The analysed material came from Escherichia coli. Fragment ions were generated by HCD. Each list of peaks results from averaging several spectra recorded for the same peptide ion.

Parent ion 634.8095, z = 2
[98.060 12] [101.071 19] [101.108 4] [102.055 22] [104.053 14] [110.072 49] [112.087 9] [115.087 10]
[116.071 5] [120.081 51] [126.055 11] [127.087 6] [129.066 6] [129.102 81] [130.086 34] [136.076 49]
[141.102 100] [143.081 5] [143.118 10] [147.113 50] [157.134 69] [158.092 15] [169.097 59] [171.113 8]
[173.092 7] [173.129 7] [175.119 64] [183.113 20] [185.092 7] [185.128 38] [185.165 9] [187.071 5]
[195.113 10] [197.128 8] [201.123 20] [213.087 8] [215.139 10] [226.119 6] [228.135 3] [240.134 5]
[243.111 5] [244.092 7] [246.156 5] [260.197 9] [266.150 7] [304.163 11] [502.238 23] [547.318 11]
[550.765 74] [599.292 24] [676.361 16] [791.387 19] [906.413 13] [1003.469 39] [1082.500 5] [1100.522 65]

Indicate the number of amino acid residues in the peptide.
It contains 12 residues.

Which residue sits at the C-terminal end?
R = arginine.

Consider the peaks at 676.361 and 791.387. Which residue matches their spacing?
The gap equals 115.026 and corresponds to aspartate (D), which has a residue mass of 115.027.

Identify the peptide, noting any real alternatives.
APPPDDETLASR (prob. 99%)

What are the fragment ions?
175.119 y(1)
547.318 y(5)
676.361 y(6)
791.387 y(7)
906.413 y(8)
1003.469 y(9)
502.238 y(9)++
1100.522 y(10)
550.765 y(10)++
599.292 y(11)++
169.097 b(2)
266.150 b(3)
158.092 y(1)-NH3
141.102 a(2)
157.134 int(LA-CO)
185.092 int(PD-CO)
185.128 int(LA)
195.113 int(PP)
197.128 int(TL-H2O)
213.087 int(PD)
215.139 int(TL)
102.055 immonium E
112.087 immonium R-NH3

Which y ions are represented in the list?
y1, y5, y6, y7, y8, y9, y10 and y11.

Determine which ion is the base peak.
The signal at m/z 141.102 corresponds to a(2), namely the first 2 residues (AP), charge 1+, minus CO.

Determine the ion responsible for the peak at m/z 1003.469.
What appears at m/z 1003.469 is y(9), namely the last 9 residues (PDDETLASR), charge 1+.

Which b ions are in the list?
b2 and b3.